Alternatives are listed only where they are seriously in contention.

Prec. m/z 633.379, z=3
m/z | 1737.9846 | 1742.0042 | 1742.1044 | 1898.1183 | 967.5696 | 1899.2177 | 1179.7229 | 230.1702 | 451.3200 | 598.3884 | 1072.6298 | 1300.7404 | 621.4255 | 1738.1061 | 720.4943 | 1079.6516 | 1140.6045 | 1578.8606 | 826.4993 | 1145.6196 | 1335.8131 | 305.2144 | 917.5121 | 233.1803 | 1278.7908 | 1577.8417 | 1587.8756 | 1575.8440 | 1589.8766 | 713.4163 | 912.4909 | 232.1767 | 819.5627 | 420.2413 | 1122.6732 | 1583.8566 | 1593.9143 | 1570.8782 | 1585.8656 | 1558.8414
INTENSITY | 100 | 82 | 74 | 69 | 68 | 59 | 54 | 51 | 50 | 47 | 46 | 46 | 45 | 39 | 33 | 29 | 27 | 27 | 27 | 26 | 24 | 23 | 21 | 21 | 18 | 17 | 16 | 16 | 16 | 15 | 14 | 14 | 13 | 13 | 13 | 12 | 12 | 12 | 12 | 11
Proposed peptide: (tmtpro)-GK(tmtpro)YDLDFK(tmtpro) - 0.99
Modified residues: a TMTpro tag on the N-terminus, a TMTpro tag on K2 and a TMTpro tag on K8; Calculated monoisotopic mass: 1897.1131 Da; Intensity explained: 25%; Cleavages seen: 4 of 7; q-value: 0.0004; Order not shown by the fragments: G1-D4
Peak annotations: 305.2144 whole tag, 451.3200 y1, 598.3884 y2, 713.4163 y3, 826.4993 y4, 1072.6298 b4, 1300.7404 b6, 1898.1183 p

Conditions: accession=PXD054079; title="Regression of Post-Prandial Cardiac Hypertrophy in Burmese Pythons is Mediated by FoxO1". The sample derives from Python bivittatus. Protein digestion was performed with trypsin. Instrument: Q Exactive HF-X. Processing: isotope clusters collapsed and converted to charge 1; other peaks left as measured.